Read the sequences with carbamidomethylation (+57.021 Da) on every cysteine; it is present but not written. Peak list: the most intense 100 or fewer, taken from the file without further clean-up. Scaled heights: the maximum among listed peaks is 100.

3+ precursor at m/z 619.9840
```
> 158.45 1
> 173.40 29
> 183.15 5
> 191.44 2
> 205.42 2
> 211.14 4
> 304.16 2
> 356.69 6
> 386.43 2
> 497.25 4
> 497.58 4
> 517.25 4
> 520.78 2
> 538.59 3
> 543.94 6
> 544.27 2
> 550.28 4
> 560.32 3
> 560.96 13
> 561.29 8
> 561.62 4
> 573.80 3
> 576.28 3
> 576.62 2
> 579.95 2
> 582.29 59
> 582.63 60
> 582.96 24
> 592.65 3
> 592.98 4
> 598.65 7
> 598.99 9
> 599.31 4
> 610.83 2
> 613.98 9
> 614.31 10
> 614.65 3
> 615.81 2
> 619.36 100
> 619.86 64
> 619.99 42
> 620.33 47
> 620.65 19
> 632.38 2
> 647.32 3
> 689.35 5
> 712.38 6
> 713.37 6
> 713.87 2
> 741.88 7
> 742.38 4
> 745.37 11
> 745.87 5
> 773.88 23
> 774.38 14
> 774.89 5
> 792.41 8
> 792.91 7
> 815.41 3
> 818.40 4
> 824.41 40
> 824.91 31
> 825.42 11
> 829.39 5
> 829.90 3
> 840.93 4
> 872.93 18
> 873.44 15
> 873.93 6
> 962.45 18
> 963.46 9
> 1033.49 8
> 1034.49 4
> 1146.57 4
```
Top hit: LPTGPVM(ox)IAGSEEQKER, secure
Chemical formula: C78H132N22O28S
Monoisotopic mass: 1856.9302 Da
Share of listed intensity explained: 58%
Bond coverage: 12 of 16
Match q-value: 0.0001
Peak assignments:
- y2, 304.16
- y4, 560.32
- y5, 689.35
- y6, 818.40
- y8, 962.45
- y9, 1033.49
- y9^2, 517.25
- y10, 1146.57
- y10^2, 573.80
- y11^2, 647.32
- y13^2, 745.37
- y14^2, 773.88
- y15^2, 824.41
- y16^2, 872.93
- y16^3, 582.29
- b2, 211.14
- b7, 712.38
- y13-CH4SO^2, 713.37
- y14-CH4SO^2, 741.88
- y15-CH4SO^2, 792.41
- y15-H2O^2, 815.41
- y16-CH4SO^2, 840.93
- a2, 183.15
- p-CH4SO^3, 598.65
- p-H2O^3, 613.98
- p^3, 619.99
- y16^3 iso1, 582.63
- y16^3 iso2, 582.96
- p-CH4SO^3 iso1, 598.99
- p-H2O^3 iso1, 614.31
- p-H2O^3 iso2, 614.65
- y13-CH4SO^2 iso1, 713.87
- y14-CH4SO^2 iso1, 742.38
- y13^2 iso1, 745.87
- y14^2 iso1, 774.38
- y14^2 iso2, 774.89
- y15-CH4SO^2 iso1, 792.91
- y15^2 iso1, 824.91
- y16^2 iso1, 873.44
- y16^2 iso2, 873.93
- y8 iso1, 963.46
- y9 iso1, 1034.49

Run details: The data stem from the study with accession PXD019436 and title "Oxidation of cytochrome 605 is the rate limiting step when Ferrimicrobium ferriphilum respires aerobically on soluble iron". Species sampled: Ferrimicrobium acidiphilum DSM 19497. Sample conditions: run type: fraction series; strain: DSM 19497; material: cells; fraction: basic reverse phase fraction 08. Digested with trypsin. Measured on Orbitrap Fusion (HCD).